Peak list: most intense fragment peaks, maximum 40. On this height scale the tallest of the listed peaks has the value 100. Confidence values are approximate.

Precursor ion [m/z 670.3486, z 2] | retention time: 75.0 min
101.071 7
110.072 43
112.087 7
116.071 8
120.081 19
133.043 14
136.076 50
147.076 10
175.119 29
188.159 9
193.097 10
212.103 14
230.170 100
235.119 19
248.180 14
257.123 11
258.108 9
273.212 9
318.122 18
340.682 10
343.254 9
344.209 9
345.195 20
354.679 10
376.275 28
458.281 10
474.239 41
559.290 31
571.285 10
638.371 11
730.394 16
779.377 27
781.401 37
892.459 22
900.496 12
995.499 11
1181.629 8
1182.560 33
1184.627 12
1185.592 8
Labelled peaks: 112.087 [imm. R-NH3], 133.043 [imm. C(cam)], 136.076 [imm. Y], 175.119 [y1], 230.170 [intact tag], 318.122 [y2-NH3], 345.195 [b1], 559.290 [b3], 779.377 [b5], 781.401 [y6], 892.459 [b6], 995.499 [y8]
Ranked matches:
  (+229.16)-DVDYGLIC(+57.02)R	almost certain, 98%
Modified residues: a TMT 6/10/11-plex tag on the N-terminus and carbamidomethylation on C8
Chemical formula: C55[13C]4H95N14[15N]O18S
Calculated mass: 1338.6805 Da
Observed mass: 1338.683 Da
Specificity: one end was not made by the enzyme
Residues the ladder does not order: V2-D3, Y4-G5, I7-C8

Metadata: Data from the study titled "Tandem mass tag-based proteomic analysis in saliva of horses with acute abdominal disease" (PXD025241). The sample was sourced from Equus caballus. The sample: material: saliva; mixed conditions: acute abdominal disease and healthy horses with pooled internal standard. Protease used: trypsin. Measured on Q Exactive Plus.